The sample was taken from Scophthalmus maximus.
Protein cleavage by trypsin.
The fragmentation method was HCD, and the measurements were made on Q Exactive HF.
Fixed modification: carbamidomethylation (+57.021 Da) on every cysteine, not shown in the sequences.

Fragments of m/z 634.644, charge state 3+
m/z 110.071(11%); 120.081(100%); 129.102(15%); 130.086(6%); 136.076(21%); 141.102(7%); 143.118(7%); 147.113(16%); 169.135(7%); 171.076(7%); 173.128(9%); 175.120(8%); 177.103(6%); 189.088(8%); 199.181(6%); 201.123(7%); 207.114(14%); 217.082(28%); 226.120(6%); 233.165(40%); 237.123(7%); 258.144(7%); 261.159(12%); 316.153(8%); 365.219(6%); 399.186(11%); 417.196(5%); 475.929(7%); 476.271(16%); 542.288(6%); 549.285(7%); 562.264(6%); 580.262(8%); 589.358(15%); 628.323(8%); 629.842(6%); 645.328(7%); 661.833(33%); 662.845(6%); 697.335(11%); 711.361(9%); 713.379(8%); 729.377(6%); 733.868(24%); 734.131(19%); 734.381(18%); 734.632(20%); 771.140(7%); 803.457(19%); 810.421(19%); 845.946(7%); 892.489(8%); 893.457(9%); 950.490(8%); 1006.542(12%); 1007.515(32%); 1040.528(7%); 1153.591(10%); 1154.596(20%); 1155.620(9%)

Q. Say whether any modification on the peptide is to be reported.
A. Affirmative: oxidation on M10.

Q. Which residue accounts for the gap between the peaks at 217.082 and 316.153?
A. The residue mass of valine (V) is 99.068, which matches the gap of 99.071.

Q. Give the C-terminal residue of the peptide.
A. It is lysine (K).

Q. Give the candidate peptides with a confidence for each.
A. TDVTYPAGFM[Oxidation]DVISIEK, 99%

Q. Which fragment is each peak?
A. 120.081 (F immonium); 129.102 (y1-H2O+); 130.086 (y1-NH3+); 136.076 (Y immonium); 147.113 (y1+); 173.128 (internal VT-CO); 189.088 (a2+); 201.123 (internal VT); 217.082 (b2+); 226.120 (internal PAG); 258.144 (y2-H2O+); 316.153 (b3+); 399.186 (b4-H2O+); 417.196 (b4+); 476.271 (y4+); 549.285 (y9++); 580.262 (b5+); 589.358 (y5+); 629.842 (y12-CH4SO++); 661.833 (y12++); 803.457 (y7+); 950.490 (y8+); 1154.596 (y10+)

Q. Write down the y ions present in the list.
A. y1, y4, y5, y7, y8, y9, y10 and y12.